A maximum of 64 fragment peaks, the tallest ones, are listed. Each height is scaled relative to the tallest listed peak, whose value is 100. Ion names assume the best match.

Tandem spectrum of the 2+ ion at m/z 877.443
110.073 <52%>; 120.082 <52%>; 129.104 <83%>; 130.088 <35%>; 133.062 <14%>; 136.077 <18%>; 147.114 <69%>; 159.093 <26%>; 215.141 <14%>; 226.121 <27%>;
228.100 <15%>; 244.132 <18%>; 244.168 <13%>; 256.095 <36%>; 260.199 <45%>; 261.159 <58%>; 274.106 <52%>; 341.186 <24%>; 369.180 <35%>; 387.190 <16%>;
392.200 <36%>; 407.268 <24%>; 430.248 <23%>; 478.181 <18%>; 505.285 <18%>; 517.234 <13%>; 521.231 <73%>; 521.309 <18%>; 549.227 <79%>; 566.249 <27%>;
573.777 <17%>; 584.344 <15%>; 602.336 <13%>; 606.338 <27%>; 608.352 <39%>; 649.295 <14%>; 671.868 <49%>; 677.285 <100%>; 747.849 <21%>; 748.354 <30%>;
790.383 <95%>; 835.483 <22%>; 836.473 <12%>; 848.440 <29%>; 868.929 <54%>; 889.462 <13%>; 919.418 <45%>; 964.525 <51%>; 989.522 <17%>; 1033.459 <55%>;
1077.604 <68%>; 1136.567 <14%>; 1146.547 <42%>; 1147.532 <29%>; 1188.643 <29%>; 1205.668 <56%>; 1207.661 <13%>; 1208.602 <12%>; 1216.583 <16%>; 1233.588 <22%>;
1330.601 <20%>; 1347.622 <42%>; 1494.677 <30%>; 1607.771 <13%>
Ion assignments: {"147.11": "y1 +K", "260.20": "y2 +I", "407.27": "y3 +F", "521.31": "y4 +N", "608.35": "y5 +S", "835.48": "y7 +NL", "964.53": "y8 +E", "1077.60": "y9 +L", "1205.67": "y10 +Q", "671.87": "y11²⁺ +H", "549.23": "b4", "677.29": "b5 +Q", "919.42": "b7 +LE", "1033.46": "b8 +N", "517.23": "b8²⁺", "1146.55": "b9 +L", "573.78": "b9²⁺", "1233.59": "b10 +S", "1347.62": "b11 +N", "1494.68": "b12 +F", "747.85": "b12²⁺", "1607.77": "b13 +I", "129.10": "y1-H2O", "130.09": "y1-NH3", "1188.64": "y10-NH3", "1330.60": "b11-NH3", "521.23": "a4", "649.30": "a5", "868.93": "prec-NH3²⁺", "566.25": "internal NWHQ", "110.07": "imm H", "120.08": "imm F", "159.09": "imm W", "748.35": "b12²⁺ isotope"}
Peptide candidates:
1) [Gln->pyro-Glu]-QNWHQLENLSNFIK | 99%
Elemental formula: C80H116N22O23 | Monoisotopic mass: 1752.8584 Da | Intensity explained: 66% | From protein: Calponin-2 (CNN2, Q99439) | Protein's organism: Homo sapiens | Measured neutral mass: 1752.871 Da | Stretches of unproven order: Q1-W3

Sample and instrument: Source species: Homo sapiens. The peptide ions were fragmented by HCD.